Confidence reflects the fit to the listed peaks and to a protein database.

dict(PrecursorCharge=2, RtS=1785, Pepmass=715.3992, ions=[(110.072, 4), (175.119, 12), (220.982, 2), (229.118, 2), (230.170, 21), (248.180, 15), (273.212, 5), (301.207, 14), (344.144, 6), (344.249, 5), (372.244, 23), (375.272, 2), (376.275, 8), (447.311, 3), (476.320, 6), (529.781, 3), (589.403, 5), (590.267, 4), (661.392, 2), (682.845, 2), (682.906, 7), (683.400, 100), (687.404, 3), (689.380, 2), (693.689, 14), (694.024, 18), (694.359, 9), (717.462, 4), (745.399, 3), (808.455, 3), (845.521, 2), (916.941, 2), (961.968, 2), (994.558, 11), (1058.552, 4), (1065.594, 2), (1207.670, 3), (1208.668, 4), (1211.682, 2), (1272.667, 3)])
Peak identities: 230.170: intact tag | 273.212: a1 | 301.207: b1 | 344.249: a2 | 372.244: b2 | 376.275: y1 | 447.311: y2 | 529.781: y7²⁺ | 683.400: p-CH4SO²⁺ | 689.380: b5 | 994.558: y7-CH4SO | 1058.552: y7 | 1065.594: y8-CH4SO
Candidate peptides: {"[+229.1629]-AAPGYFM[+15.9949]AK[+229.1629]": 0.99}
Mods: a TMT 6/10/11-plex tag on the N-terminus, oxidation on M7 and a TMT 6/10/11-plex tag on K9 | Molecular formula: C61[13C]8H106N12[15N]2O16S | Calculated monoisotopic mass: 1428.7841 Da | Mass error: -0.2 ppm | Share of listed intensity explained: 59% | Backbone bonds with an ion: 5 of 8 | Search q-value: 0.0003 | Protein match: Alpha-1,4 glucan phosphorylase (DQK91_00720, A0A6P1ZKK9) | Protein positions: 621-629 | Protein's organism: Oceanidesulfovibrio marinus | Precursor neutral mass: 1428.784 Da | Order not shown by the fragments: P3-Y5, F6-M7

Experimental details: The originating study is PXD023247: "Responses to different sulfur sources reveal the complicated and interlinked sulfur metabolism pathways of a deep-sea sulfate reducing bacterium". Source organism: Oceanidesulfovibrio marinus. Recorded for this sample: run type: fraction series; strain: CS1; material: cells. Digestion was done with trypsin. Fragmentation: HCD; instrument: Q Exactive Plus.